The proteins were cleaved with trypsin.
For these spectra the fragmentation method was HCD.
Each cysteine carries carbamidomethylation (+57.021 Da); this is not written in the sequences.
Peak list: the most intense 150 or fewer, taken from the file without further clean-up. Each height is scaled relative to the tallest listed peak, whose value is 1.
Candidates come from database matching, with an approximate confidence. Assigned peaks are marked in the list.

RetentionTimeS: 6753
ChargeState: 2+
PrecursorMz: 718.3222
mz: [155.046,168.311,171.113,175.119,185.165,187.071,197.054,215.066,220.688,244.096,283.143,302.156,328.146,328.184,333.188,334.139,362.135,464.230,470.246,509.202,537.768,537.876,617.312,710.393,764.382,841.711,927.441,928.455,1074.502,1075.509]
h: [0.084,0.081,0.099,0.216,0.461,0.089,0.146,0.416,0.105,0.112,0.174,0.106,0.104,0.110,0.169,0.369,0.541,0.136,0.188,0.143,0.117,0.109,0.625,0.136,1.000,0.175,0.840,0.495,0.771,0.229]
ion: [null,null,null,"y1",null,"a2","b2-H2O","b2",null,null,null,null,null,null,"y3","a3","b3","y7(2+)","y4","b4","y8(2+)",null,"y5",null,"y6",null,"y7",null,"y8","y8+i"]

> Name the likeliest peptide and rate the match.
#1 (ac)-DGFFYFFHGTR (secure, 99%)

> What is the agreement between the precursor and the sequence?
Computed m/z 718.3251, giving -4.1 ppm error.

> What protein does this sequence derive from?
Interstitial collagenase (MMP1, P03956), residues 433 to 443.